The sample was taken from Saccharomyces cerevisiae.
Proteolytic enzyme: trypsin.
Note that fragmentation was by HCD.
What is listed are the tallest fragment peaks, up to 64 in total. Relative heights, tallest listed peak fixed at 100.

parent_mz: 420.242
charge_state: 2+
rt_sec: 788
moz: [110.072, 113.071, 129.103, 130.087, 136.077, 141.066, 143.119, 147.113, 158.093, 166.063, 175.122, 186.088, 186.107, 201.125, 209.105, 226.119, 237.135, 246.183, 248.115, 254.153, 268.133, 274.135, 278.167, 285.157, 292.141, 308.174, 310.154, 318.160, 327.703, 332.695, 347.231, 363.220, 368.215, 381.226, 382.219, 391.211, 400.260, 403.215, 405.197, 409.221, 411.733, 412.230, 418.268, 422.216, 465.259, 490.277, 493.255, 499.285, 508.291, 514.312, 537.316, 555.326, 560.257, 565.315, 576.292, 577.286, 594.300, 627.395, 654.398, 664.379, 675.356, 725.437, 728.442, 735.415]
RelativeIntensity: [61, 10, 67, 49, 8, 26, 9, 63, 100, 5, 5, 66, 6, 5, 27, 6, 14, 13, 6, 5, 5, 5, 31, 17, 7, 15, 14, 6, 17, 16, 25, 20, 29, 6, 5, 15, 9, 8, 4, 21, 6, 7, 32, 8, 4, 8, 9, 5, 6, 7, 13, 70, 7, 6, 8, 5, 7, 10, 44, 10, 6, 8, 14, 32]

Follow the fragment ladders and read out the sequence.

The precursor appears at m/z 420.242 with charge 2+; its neutral mass is 838.469 Da.

From the C-terminus, the y series, with water plus one proton (19.018) as its origin:
y1 147.113: +128.095 = K
y2 246.183: +99.070 = V
y3 347.231: +101.048 = T
y4 418.268: +71.037 = A
y5 555.326: +137.058 = H
y6 654.398: +99.072 = V
y7 725.437: +71.039 = A
From: last y ion; to: whole peptide (MH+); difference: 114.04 = N

The b series is read from the N-terminus and starts from a proton (1.007):
b2 186.088: +185.081 = a gap consistent with A + N, or G + Q
b3 285.157: +99.069 = V
b4 422.216: +137.059 = H
b5 493.255: +71.039 = A
b6 594.300: +101.045 = T
The last b ion falls 227.17 short of MH+ minus water, which corresponds to a gap consistent with K + V

We match the spectrum to NAVHATVK, calculated mass 838.466 Da.

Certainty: 0.99
Labelled peaks:
* 110.072 = imm(H)
* 129.103 = y1-H2O
* 130.087 = y1-NH3
* 147.113 = y1
* 158.093 = a2
* 186.088 = b2
* 201.125 = y4-NH3 2+
* 209.105 = internal-HA
* 237.135 = internal-VH
* 246.183 = y2
* 268.133 = b3-NH3
* 278.167 = y5 2+
* 285.157 = b3
* 292.141 = internal-HAT-H2O
* 308.174 = internal-AVH
* 310.154 = internal-HAT
* 327.703 = y6 2+
* 347.231 = y3
* 363.220 = y7 2+
* 400.260 = y4-H2O
* 409.221 = internal-VHAT
* 411.733 = prec-NH3 2+
* 418.268 = y4
* 422.216 = b4
* 465.259 = a5
* 493.255 = b5
* 537.316 = y5-H2O
* 555.326 = y5
* 576.292 = b6-H2O
* 594.300 = b6
* 654.398 = y6
* 675.356 = b7-H2O
* 725.437 = y7